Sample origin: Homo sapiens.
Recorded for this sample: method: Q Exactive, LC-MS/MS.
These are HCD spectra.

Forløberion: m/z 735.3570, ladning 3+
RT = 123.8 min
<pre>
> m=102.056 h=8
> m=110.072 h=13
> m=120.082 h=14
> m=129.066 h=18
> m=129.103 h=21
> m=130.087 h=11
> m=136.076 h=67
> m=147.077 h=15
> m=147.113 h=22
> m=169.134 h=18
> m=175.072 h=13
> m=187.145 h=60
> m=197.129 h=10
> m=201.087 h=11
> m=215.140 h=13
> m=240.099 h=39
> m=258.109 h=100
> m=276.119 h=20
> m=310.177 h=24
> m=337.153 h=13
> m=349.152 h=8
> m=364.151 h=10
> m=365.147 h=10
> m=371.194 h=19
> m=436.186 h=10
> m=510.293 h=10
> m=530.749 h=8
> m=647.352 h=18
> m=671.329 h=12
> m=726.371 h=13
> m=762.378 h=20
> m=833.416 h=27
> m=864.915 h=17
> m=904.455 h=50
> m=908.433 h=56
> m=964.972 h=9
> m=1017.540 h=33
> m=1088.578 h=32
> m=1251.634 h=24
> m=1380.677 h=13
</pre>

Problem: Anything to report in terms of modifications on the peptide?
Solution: No, none.

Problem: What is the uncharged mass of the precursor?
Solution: Take the m/z, subtract 1.00728, multiply what remains by 3, and you get 2203.049 Da.

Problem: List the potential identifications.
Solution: SSTISGGYAEYALAADHTVYK
Match confidence: 99%
Other candidates: nothing close

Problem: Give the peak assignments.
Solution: 102.056 imm(E), 110.072 imm(H), 129.103 y1-H2O, 130.087 y1-NH3, 136.076 imm(Y), 147.077 a2, 147.113 y1, 175.072 b2, 187.145 int. TI-CO, 197.129 int. TI-H2O, 201.087 int. AE, 215.140 int. TI, 258.109 b3-H2O, 276.119 b3, 310.177 y2, 349.152 int. GGYA, 364.151 int. YAE, 365.147 int. SGGY, 371.194 b4-H2O, 510.293 y4, 647.352 y5, 726.371 y13^2, 762.378 y6, 833.416 y7, 864.915 y16^2, 904.455 y8, 908.433 y17^2, 964.972 y18^2, 1017.540 y9, 1088.578 y10, 1251.634 y11, 1380.677 y12

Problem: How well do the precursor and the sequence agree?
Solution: theoretical_mz=735.3551; error=+2.6 ppm.